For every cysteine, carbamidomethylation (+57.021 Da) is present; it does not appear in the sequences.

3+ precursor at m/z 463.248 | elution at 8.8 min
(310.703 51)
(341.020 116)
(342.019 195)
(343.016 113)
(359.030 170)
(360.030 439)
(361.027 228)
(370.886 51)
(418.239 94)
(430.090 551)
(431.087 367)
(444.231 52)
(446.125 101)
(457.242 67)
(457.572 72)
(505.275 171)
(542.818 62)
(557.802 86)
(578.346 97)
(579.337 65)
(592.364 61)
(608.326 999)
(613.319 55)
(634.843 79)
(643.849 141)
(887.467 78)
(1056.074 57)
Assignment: TATARPGEVSGSVR (prob. 0.90)
Calculated mass: 1386.7215 Da; Explained intensity: 40%; Species: Myxococcus xanthus; Measured neutral mass: 1386.722 Da; Residues whose order the peaks leave open: A4-R5, P6-V9, G11-R14
Peaks accounted for:
418.239,y4
444.231,y9++
457.242,precursor-H2O+++
457.572,precursor-NH3+++
505.275,y5
557.802,y11++
608.326,y12++
634.843,y13-H2O++
643.849,y13++
887.467,y9

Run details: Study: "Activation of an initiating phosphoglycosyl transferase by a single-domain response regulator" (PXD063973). Species sampled: Myxococcus xanthus DK 1622. Sample conditions: strain: DK1622 background; material: cells. Proteolytic enzyme: trypsin. The spectra come from Orbitrap Exploris 480, and fragmentation was by HCD.